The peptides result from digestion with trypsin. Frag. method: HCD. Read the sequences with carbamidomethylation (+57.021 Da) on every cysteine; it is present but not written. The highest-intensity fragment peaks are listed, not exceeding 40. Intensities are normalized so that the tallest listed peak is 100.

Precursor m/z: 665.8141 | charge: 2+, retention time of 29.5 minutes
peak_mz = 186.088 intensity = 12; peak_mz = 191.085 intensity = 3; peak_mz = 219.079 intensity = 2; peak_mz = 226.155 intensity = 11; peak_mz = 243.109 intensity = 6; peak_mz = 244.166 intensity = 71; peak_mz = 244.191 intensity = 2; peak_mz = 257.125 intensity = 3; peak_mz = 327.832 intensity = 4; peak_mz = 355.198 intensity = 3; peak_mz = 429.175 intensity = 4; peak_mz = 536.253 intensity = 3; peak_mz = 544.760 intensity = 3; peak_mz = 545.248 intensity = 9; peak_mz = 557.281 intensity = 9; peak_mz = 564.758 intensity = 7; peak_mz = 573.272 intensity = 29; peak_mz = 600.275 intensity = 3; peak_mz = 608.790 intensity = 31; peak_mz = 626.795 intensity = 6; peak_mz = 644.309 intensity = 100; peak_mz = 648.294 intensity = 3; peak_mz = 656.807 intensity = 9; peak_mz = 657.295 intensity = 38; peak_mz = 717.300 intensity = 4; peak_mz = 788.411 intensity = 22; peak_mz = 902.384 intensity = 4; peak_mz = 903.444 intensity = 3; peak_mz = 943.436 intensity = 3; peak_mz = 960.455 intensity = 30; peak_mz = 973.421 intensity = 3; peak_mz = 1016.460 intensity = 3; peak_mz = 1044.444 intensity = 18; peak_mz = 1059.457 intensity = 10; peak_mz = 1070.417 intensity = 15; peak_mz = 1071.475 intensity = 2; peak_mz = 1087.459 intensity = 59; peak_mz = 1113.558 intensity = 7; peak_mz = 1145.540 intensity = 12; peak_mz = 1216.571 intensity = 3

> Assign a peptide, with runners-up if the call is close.
[Carbamyl]-AAGQGDMRQEPK
ID confidence: 99%
Alternative assignments: none found

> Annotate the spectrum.
186.088 b2, 226.155 y2-H2O, 243.109 b3, 244.166 y2, 257.125 int(AGQ), 355.198 y3-H2O, 536.253 y9-NH3²⁺, 544.760 y9²⁺, 545.248 int(MRQE), 564.758 y10-NH3²⁺, 573.272 y10²⁺, 600.275 y11-NH3²⁺, 608.790 y11²⁺, 656.807 precursor-H2O²⁺, 657.295 precursor-NH3²⁺, 788.411 y6, 903.444 y7, 943.436 y8-NH3, 960.455 y8, 1059.457 a10, 1070.417 b10-NH3, 1071.475 y9-NH3, 1087.459 b10, 1145.540 y10, 1216.571 y11

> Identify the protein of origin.
High mobility group nucleosome-binding domain-containing protein 5 (HMGN5, P82970), residues 6 to 17.

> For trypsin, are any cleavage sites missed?
1 skipped, after R8.

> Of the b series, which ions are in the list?
b2, b3 and b10.